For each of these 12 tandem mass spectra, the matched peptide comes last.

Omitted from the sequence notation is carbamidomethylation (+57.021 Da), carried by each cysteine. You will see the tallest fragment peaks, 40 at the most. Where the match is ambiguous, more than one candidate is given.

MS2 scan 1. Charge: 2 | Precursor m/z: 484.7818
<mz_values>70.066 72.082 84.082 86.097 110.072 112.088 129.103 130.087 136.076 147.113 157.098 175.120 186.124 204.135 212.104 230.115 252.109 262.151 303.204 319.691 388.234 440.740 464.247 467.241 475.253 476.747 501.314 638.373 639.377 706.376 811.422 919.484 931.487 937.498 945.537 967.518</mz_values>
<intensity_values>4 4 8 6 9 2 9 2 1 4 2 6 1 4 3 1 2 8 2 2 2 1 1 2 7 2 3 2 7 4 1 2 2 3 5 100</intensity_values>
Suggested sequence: HNTVTLVGK - very likely
Peak assignments: 72.082 immonium V; 84.082 immonium K-NH3; 86.097 immonium L/I; 110.072 immonium H; 129.103 y1-H2O+; 130.087 y1-NH3+; 147.113 y1+; 186.124 y2-H2O+; 204.135 y2+; 252.109 b2+; 303.204 y3+

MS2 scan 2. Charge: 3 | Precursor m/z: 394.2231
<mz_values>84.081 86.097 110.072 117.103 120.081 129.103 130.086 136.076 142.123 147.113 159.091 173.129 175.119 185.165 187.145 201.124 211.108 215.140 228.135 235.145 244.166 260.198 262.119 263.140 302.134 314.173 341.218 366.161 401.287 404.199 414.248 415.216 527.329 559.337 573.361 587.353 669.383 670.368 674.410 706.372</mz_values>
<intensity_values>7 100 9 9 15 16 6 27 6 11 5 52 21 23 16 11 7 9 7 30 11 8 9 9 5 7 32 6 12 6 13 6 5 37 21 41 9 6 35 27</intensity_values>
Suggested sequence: IVYVPMHPPK - very likely
Peak assignments: 84.081 immonium K-NH3; 86.097 immonium L/I; 110.072 immonium H; 129.103 y1-H2O+; 130.086 y1-NH3+; 136.076 immonium Y; 147.113 y1+; 185.165 a2+; 244.166 y2+; 341.218 y3+; 366.161 internal PMH; 706.372 y6+

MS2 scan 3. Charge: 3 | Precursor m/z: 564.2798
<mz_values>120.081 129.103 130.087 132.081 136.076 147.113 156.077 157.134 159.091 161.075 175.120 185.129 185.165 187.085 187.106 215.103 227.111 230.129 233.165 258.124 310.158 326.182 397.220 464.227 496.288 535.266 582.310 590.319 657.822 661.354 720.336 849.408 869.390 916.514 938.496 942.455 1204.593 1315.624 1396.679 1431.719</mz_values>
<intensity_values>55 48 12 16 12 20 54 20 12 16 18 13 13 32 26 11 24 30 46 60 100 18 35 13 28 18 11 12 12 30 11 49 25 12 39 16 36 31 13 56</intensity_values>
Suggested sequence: DVVGDKEVENAASMAR - very likely
Peak assignments: 175.120 y1+; 187.106 a2+; 215.103 b2+; 464.227 y4+; 535.266 y5+; 657.822 b13++; 720.336 y7+

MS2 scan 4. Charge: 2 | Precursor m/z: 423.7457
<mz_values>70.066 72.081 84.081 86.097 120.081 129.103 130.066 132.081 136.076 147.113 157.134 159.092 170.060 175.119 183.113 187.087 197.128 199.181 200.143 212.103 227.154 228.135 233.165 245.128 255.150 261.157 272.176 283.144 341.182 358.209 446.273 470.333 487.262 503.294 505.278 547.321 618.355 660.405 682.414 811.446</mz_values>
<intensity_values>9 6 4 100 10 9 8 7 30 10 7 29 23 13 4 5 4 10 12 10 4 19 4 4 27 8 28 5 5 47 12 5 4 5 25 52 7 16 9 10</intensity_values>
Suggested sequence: WLTGTIR - near certain
Peak assignments: 86.097 immonium L/I; 159.092 immonium W; 175.119 y1+; 272.176 a2+; 446.273 y4+; 547.321 y5+; 660.405 y6+

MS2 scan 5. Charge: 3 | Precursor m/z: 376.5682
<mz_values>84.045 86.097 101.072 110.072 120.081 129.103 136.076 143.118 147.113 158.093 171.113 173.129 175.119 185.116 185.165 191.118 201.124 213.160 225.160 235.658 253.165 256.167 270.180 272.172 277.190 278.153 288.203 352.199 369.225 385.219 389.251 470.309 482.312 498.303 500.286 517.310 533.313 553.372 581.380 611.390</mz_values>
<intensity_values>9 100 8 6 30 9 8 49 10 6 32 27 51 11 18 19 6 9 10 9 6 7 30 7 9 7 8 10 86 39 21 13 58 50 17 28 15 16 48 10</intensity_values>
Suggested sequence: IRDIIQTIR - near certain
Peak assignments: 84.045 immonium Q-NH3; 86.097 immonium L/I; 101.072 immonium Q; 158.093 y1-NH3+; 175.119 y1+; 253.165 b2-NH3+; 288.203 y2+; 385.219 b3+; 389.251 y3+; 470.309 a4+; 498.303 b4+; 500.286 y4-NH3+; 517.310 y4+; 611.390 b5+

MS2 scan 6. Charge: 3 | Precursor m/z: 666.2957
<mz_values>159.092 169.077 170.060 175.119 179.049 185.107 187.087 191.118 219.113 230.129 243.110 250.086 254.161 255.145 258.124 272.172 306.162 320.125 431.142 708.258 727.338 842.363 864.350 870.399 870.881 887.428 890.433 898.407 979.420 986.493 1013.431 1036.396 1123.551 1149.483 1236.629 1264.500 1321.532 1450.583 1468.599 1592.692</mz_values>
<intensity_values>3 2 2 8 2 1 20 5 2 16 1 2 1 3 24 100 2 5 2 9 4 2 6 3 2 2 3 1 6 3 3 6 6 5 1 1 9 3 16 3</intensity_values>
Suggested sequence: AWFGDLGDGVHDGGPEDPR - very likely
Peak assignments: 159.092 immonium W; 175.119 y1+; 230.129 a2+; 254.161 y2-H2O+; 255.145 y2-NH3+; 258.124 b2+; 272.172 y2+; 320.125 internal FGD; 727.338 y7+; 842.363 y8+; 979.420 y9+; 1592.692 y16+

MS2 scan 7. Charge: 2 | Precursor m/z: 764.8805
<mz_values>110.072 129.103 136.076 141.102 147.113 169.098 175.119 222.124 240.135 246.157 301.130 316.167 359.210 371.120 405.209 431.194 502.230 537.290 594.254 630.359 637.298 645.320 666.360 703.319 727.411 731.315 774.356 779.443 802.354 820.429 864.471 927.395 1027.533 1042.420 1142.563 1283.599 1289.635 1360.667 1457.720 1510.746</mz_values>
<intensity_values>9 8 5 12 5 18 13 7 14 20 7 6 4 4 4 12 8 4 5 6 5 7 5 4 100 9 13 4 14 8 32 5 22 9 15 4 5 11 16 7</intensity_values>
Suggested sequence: APAFDYHPAAIEAR - near certain
Peak assignments: 110.072 immonium H; 136.076 immonium Y; 141.102 a2+; 169.098 b2+; 175.119 y1+; 222.124 b3-H2O+; 240.135 b3+; 246.157 y2+; 301.130 internal YH; 316.167 internal PAF; 431.194 internal PAFD; 502.230 b5+; 594.254 internal PAFDY; 630.359 y6+; 645.320 y11++; 727.411 y7+; 731.315 internal PAFDYH; 774.356 a7+; 802.354 b7+; 864.471 y8+; 1027.533 y9+; 1142.563 y10+; 1283.599 b12+; 1289.635 y11+; 1360.667 y12+; 1457.720 y13+

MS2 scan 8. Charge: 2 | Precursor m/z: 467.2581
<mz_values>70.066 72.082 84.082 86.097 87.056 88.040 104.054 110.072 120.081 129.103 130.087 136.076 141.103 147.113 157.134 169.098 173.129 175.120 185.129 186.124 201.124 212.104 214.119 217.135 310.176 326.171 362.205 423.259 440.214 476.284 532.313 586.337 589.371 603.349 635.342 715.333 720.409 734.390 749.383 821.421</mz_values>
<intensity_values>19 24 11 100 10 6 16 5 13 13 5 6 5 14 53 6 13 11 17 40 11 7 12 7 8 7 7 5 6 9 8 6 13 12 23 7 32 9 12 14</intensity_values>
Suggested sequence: NVMLVTTR - very likely
Peak assignments: 72.082 immonium V; 86.097 immonium L/I; 87.056 a1+; 104.054 immonium M; 173.129 internal VT-CO; 175.120 y1+; 186.124 a2+; 201.124 internal VT; 214.119 b2+; 476.284 y4+; 589.371 y5+; 720.409 y6+

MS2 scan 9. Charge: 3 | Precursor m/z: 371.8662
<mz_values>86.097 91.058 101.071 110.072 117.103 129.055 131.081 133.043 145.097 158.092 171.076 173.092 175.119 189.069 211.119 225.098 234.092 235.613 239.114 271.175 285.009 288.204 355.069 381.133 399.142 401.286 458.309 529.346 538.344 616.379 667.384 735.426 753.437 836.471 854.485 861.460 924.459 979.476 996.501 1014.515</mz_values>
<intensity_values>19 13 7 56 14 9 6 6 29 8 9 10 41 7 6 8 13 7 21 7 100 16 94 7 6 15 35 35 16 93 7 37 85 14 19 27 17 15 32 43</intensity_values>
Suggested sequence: VCTHSAGLIR - near certain
Peak assignments: 86.097 immonium L/I; 110.072 immonium H; 133.043 immonium C(cam); 158.092 y1-NH3+; 175.119 y1+; 211.119 internal TH-CO; 225.098 internal HS; 239.114 internal TH; 271.175 y2-NH3+; 288.204 y2+; 381.133 internal CTH-H2O; 399.142 internal CTH; 401.286 y3+; 458.309 y4+; 529.346 y5+; 616.379 y6+; 735.426 y7-H2O+; 753.437 y7+; 836.471 y8-H2O+; 854.485 y8+; 996.501 y9-H2O+; 1014.515 y9+

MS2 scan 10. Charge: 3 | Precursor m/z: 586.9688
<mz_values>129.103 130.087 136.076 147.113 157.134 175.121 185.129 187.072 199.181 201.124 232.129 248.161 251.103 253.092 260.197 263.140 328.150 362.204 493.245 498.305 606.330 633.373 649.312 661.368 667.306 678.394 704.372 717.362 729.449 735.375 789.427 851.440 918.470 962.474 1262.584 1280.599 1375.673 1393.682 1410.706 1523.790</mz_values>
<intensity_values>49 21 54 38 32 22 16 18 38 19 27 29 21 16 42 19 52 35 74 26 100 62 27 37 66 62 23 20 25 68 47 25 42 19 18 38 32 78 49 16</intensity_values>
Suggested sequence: HDVTVDIQFYGHVTK - very likely
Peak assignments: 129.103 y1-H2O+; 130.087 y1-NH3+; 136.076 immonium Y; 147.113 y1+; 248.161 y2+; 253.092 b2+; 667.306 b6+; 704.372 y6+; 851.440 y7+; 962.474 y8-NH3+

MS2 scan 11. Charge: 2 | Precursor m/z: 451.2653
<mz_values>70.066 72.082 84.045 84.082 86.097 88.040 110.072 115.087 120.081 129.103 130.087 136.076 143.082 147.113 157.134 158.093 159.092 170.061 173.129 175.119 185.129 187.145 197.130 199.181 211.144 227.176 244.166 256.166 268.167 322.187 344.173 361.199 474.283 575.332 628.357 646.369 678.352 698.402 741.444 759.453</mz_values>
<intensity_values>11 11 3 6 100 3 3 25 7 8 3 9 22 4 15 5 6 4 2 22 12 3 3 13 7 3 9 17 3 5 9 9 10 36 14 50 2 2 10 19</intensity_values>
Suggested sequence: AAIATLWR - near certain
Peak assignments: 86.097 immonium L/I; 115.087 a2+; 143.082 b2+; 157.134 internal AI-CO; 158.093 y1-NH3+; 159.092 immonium W; 175.119 y1+; 185.129 internal AI; 256.166 b3+; 344.173 y2-NH3+; 361.199 y2+; 474.283 y3+; 575.332 y4+; 628.357 y5-H2O+; 646.369 y5+; 741.444 y6-H2O+; 759.453 y6+

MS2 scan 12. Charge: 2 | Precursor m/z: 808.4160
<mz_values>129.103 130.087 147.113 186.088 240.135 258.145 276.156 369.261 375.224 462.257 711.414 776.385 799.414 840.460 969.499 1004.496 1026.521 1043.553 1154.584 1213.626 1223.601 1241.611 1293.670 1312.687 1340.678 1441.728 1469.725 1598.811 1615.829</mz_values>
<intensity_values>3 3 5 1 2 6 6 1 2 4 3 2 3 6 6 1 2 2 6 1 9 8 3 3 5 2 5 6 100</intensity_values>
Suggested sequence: VLRNEVEEGQSVEK - near certain
Peak assignments: 129.103 y1-H2O+; 130.087 y1-NH3+; 147.113 y1+; 186.088 internal GQ; 258.145 y2-H2O+; 276.156 y2+; 369.261 b3+; 375.224 y3+; 462.257 y4+; 711.414 b6+; 776.385 y7+; 799.414 parent-H2O++; 840.460 b7+; 969.499 b8+; 1004.496 y9+; 1026.521 b9+; 1154.584 b10+; 1213.626 a11+; 1223.601 b11-H2O+; 1241.611 b11+; 1312.687 a12+; 1340.678 b12+; 1441.728 a13+; 1469.725 b13+; 1615.829 parent+

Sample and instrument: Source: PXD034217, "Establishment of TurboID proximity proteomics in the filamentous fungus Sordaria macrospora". Organism(s): Sordaria macrospora. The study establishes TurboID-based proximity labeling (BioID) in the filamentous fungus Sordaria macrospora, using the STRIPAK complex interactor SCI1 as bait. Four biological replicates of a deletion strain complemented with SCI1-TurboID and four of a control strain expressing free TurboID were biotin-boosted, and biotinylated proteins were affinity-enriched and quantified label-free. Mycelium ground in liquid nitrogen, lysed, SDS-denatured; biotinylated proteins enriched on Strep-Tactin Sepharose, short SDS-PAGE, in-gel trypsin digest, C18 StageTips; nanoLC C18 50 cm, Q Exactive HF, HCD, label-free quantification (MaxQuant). The protease used was trypsin. The peptides were measured on Q Exactive HF. The peak lists were processed by MaxQuant, which moves fragments of known charge to their 1+ m/z.